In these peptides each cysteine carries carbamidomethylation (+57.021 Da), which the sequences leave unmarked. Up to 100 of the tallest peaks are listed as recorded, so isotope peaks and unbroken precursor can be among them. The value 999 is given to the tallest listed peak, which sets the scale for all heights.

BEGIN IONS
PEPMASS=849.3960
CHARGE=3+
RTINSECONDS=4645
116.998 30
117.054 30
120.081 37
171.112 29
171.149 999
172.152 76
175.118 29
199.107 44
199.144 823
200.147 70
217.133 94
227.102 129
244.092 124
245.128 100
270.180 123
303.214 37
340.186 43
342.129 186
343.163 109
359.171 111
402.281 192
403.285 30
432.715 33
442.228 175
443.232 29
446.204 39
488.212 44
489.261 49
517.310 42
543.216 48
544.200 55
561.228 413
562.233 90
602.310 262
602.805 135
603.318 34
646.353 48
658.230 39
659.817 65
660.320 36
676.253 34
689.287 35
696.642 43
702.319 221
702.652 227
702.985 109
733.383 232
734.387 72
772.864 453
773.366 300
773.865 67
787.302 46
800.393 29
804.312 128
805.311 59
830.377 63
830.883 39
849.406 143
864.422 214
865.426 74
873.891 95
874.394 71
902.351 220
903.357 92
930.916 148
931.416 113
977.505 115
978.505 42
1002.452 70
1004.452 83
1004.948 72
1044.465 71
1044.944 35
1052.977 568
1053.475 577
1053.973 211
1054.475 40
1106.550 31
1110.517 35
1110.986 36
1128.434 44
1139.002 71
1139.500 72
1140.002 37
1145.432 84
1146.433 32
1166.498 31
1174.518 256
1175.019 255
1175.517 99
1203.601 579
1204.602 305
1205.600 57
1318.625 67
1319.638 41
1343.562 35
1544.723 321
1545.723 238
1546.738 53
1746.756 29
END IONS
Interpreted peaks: 120.081: immonium F | 171.112: VA internal | 171.149: a2 | 172.152: a2 M+1 | 199.107: PE-CO internal | 199.144: b2 | 200.147: b2 M+1 | 217.133: PF-CO internal | 227.102: PE internal | 244.092: AGD internal | 245.128: PF internal | 270.180: b3 | 303.214: y2 | 340.186: PEL internal | 342.129: DPE internal | 343.163: VAGD internal | 359.171: PFN internal | 402.281: y3 | 403.285: y3 M+1 | 432.715: y7^2+ | 442.228: b5 | 443.232: b5 M+1 | 446.204: PFNS internal | 489.261: y8^2+ | 517.310: y4 | 561.228: PFNSD internal | 562.233: PFNSD internal M+1 | 602.310: y10^2+ | 646.353: y5 | 659.817: y11^2+ | 660.320: y11^2+ M+1 | 733.383: y6 | 734.387: y6 M+1 | 772.864: y13^2+ | 773.366: y13^2+ M+1 | 773.865: y13^2+ M+2 | 800.393: b8 | 830.377: y14^2+ | 830.883: y14^2+ M+1 | 864.422: y7 | 865.426: y7 M+1 | 873.891: y15^2+ | 874.394: y15^2+ M+1 | 930.916: y16^2+ | 931.416: y16^2+ M+1 | 977.505: y8 | 978.505: y8 M+1 | 1002.452: b10 | 1004.452: y17^2+ | 1004.948: y17^2+ M+1 | 1044.465: y18-NH3^2+ | 1052.977: y18^2+ | 1053.475: y18^2+ M+1 | 1053.973: y18^2+ M+2 | 1054.475: y18^2+ M+3 | 1106.550: y9 | 1139.002: y20^2+ | 1139.500: y20^2+ M+1 | 1140.002: y20^2+ M+2 | 1174.518: y21^2+ | 1175.019: y21^2+ M+1 | 1175.517: y21^2+ M+2 | 1203.601: y10 | 1204.602: y10 M+1 | 1205.600: y10 M+2 | 1318.625: y11 | 1319.638: y11 M+1 | 1343.562: b13 | 1544.723: y13 | 1545.723: y13 M+1 | 1546.738: y13 M+2
Sequences that fit:
1) VVAGDPFNSDPEDPELMSEDVRK (confidence 0.99)
Modified residues: none | Monoisotopic mass: 2545.1642 Da | Bonds covered: 18 of 22 | Source protein: Mg-protoporphyrin IX chelatase (AXG93_698s1030, A0A176VEP4) | Protein's organism: Marchantia polymorpha | Neutral mass: 2545.166 Da | Residues the ladder does not order: G4-D5, P11-E12, R22-K23

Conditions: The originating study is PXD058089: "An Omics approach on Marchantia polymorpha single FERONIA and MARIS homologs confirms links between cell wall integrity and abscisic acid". The biological source of the sample is Marchantia polymorpha. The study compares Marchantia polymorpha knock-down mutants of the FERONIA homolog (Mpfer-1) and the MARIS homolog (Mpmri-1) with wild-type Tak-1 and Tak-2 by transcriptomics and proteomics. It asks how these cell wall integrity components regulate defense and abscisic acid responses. Sample conditions: run type: fraction series; material: thallus with rhizoids; pooled conditions: Tak-1, Tak-2, Mpfer-1, Mpmri-1; extract: strong cation exchange fractionation; fraction: SCX fraction 6. Enzymatic digestion was performed using trypsin. Which instrument and fragmentation? Q Exactive Plus and HCD.